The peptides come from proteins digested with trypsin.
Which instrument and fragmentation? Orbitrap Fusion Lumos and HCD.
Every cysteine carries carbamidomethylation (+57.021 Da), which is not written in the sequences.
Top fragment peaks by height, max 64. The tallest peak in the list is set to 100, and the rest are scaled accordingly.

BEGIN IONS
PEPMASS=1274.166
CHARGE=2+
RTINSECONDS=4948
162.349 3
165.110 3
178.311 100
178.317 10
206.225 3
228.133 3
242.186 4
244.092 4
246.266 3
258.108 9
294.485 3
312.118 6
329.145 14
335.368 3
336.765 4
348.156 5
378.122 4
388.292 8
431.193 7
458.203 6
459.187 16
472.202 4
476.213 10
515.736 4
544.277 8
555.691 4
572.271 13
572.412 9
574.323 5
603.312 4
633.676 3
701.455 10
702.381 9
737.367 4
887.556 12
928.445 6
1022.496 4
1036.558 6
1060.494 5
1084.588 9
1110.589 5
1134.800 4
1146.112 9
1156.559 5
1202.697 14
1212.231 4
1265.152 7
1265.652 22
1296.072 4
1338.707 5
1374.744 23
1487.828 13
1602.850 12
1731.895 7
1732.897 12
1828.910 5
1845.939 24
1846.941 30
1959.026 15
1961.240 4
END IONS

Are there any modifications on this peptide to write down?
Nope.

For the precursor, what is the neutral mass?
Using (m/z − 1.00728) × 2, the mass is 2546.317 Da.

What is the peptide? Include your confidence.
QEAFLLNEDLGDSLDSVEALLKK (0.99)

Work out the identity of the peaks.
int(LN)	228.133
int(LK)	242.186
int(NE)	244.092
b2	258.108
b3-NH3	312.118
b3	329.145
int(EAF)	348.156
y3	388.292
b4-H2O	458.203
b4-NH3	459.187
int(LNED)	472.202
b4	476.213
b5-NH3	572.271
y5	572.412
y6	701.455
b6	702.381
y8	887.556
b8-NH3	928.445
y19^2	1036.558
b9	1060.494
b10-NH3	1156.559
y11	1202.697
prec-H2O^2	1265.152
prec-NH3^2	1265.652
y13	1374.744
y14	1487.828
y15	1602.850
y16	1731.895
y16 13C	1732.897
y17-NH3	1828.910
y17	1845.939
y17 13C	1846.941
y18	1959.026

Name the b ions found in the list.
b2, b3, b4, b6 and b9.

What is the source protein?
Spectrin alpha chain, non-erythrocytic 1 (SPTAN1, Q13813), residues 486 to 508.